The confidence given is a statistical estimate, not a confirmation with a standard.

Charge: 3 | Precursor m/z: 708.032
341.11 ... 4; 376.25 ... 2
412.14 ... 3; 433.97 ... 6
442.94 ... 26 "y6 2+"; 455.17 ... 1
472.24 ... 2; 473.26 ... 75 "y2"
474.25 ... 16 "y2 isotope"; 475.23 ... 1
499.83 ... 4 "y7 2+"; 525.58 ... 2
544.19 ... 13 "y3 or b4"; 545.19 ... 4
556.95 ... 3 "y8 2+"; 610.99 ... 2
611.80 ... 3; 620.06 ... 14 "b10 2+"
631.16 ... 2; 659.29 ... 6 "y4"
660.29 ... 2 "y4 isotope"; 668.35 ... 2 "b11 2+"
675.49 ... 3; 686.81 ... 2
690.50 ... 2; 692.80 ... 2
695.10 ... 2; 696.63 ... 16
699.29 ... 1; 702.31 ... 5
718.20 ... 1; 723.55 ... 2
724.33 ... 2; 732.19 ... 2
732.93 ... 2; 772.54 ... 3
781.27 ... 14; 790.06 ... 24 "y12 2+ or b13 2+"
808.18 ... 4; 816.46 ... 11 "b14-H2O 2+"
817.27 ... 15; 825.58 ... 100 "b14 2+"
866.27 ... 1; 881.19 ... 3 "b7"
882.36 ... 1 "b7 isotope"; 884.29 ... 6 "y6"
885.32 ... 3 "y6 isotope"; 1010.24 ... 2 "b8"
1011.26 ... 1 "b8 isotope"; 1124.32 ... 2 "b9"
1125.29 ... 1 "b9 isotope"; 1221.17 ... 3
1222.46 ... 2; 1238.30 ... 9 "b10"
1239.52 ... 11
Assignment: [TMT6plex]-GSGISSYENNPQDAPK[TMT6plex] - 0.99
Mods: a TMT 6/10/11-plex tag on the N-terminus and a TMT 6/10/11-plex tag on K16
Formula: C85[13C]8H146N22[15N]2O32
Bond coverage: 7 of 15
Protein's organism: Mus musculus
Measured neutral mass: 2121.074 Da

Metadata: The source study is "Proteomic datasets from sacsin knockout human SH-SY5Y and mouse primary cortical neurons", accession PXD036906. Organism(s): Mus musculus. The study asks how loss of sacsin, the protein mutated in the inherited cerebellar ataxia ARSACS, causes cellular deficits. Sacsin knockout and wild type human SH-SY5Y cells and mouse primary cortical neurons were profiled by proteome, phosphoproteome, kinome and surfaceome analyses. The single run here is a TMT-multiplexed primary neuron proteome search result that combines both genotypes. Digest: trypsin. Fragmentation was carried out by CID. Fragment tolerance: 0.5 m/z.